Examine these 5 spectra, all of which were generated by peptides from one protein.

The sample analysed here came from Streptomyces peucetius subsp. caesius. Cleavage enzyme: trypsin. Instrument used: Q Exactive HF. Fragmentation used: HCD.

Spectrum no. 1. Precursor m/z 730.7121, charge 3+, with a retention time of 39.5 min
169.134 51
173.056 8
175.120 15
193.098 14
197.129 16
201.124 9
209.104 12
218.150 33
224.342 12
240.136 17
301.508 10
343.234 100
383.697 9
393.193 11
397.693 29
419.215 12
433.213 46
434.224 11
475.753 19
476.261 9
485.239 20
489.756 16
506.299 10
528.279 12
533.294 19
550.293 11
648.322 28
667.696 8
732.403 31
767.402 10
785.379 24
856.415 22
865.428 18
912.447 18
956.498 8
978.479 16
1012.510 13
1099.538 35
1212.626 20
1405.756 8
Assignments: 173.056 = b2, 201.124 = y2-17, 209.104 = y4-17^2, 218.150 = y2, 393.193 = y7^2, 397.693 = b7^2, 433.213 = b8^2, 434.224 = y4, 489.756 = b9^2, 528.279 = b5, 533.294 = y5, 648.322 = y6, 767.402 = y15^2, 785.379 = y7, 856.415 = y8, 865.428 = b8, 978.479 = b19-17^2, 1012.510 = y10, 1099.538 = y11, 1212.626 = y12, 1405.756 = b14
Match: GDQKVEHAIISGVAHDVSEAK - 99%

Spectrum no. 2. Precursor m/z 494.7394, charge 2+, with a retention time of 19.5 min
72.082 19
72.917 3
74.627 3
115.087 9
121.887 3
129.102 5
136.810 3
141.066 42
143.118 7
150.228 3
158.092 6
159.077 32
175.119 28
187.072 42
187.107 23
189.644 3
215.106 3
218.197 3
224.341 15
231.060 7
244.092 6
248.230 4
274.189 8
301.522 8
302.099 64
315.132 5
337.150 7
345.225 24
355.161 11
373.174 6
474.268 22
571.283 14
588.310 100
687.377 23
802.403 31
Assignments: 72.082 = imm. V, 158.092 = y1-17, 159.077 = a2, 175.119 = y1, 187.072 = b2, 231.060 = int(DD), 244.092 = int(NE), 274.189 = y2, 302.099 = b3, 315.132 = int(NEA), 345.225 = y3, 474.268 = y4, 571.283 = y5-17, 588.310 = y5, 687.377 = y6, 802.403 = y7
Match: ADDVNEAVR - 99%

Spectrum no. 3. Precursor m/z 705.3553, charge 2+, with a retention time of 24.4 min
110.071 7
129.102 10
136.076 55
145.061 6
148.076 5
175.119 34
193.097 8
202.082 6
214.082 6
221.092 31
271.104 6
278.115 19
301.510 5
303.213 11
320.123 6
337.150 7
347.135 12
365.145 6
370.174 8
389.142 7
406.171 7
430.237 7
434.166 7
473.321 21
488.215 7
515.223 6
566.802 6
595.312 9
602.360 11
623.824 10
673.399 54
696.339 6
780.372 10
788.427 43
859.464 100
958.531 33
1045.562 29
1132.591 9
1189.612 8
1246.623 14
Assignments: 136.076 = imm. Y, 145.061 = int(GS), 175.119 = y1, 193.097 = a2, 202.082 = int(GGS), 221.092 = b2, 278.115 = b3, 303.213 = y2, 337.150 = a4, 347.135 = b4-18, 365.145 = b4, 430.237 = y8^2, 434.166 = b5-18, 473.321 = y4, 566.802 = y11^2, 595.312 = y12^2, 602.360 = y5, 623.824 = y13^2, 673.399 = y6, 788.427 = y7, 859.464 = y8, 958.531 = y9, 1045.562 = y10, 1132.591 = y11, 1189.612 = y12
Match: YGGSSVADAEGIKR - 99%

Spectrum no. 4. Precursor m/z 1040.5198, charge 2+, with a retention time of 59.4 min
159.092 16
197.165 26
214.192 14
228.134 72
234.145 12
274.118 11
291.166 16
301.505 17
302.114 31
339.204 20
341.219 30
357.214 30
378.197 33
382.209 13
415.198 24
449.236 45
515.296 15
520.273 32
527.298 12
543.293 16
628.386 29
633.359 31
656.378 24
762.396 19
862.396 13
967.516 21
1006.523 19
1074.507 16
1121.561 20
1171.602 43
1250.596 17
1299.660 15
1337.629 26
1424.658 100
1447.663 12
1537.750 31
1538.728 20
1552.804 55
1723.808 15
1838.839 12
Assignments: 159.092 = imm. W, 214.192 = a2, 234.145 = y2, 274.118 = int(DW-28), 291.166 = y3, 302.114 = int(DW), 339.204 = b3-18, 357.214 = b3, 378.197 = y4, 415.198 = int(IDW), 449.236 = y5, 515.296 = a4, 520.273 = y6, 543.293 = b4, 628.386 = a5, 633.359 = y7, 656.378 = b5, 762.396 = y8, 1006.523 = y10, 1074.507 = b9, 1121.561 = y11, 1250.596 = y12, 1337.629 = y13, 1424.658 = y14, 1447.663 = b12, 1537.750 = y15, 1723.808 = y16, 1838.839 = y17
Match: KIDWISSEDMLELAASGSK - 99%

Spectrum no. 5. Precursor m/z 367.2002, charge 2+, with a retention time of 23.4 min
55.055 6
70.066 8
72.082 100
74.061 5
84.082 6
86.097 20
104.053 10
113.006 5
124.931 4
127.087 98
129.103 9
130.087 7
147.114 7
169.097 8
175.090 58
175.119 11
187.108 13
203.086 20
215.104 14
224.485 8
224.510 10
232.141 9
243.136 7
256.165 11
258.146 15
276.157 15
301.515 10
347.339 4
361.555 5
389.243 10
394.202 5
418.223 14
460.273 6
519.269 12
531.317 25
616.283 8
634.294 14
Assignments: 84.082 = imm. K-17, 86.097 = imm. L/I, 104.053 = imm. M, 129.103 = y1-18, 130.087 = y1-17, 147.114 = y1, 175.090 = a2, 203.086 = b2, 256.165 = int(AAL), 258.146 = y2-18, 276.157 = y2, 389.243 = y3, 531.317 = y5
Match: AMAALEK - 99%

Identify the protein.
Aspartokinase (OGH68_19855, A0ABY6I924).

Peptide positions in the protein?
YGGSSVADAEGIKR (8-21), KIDWISSEDMLELAASGSK (192-210), GDQKVEHAIISGVAHDVSEAK (247-267), AMAALEK (323-329), ADDVNEAVR (392-400).

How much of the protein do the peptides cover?
They account for 70 of the protein's 423 residues (17%).